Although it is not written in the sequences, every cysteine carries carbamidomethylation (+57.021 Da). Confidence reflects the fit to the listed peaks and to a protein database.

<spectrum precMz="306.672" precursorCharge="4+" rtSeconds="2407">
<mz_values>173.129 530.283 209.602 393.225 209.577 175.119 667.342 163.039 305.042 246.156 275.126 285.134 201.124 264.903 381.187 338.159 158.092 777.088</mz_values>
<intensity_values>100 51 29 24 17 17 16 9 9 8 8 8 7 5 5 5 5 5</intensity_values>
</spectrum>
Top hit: ISLSGVHHFAR
How sure: 99%
Modified residues: none; Theoretical neutral mass: 1222.6571 Da; Precursor neutral mass: 1222.659 Da
Interpreted peaks: 175.119 is y1, 246.156 is y2, 393.225 is y3, 530.283 is y4, 667.342 is y5, 201.124 is b2, 158.092 is y1-NH3, 173.129 is a2, 275.126 is int HH, 285.134 is int HF, 381.187 is int SGVH

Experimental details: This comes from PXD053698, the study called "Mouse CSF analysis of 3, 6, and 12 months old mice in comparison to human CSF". Organisms in this study: Homo sapiens and Mus musculus. Sample details: clinical group: no history of neurological disease; material: cerebrospinal fluid. Peptides were produced with trypsin as the protease. The peptide ions were fragmented by HCD; the mass spectrometer was Q Exactive.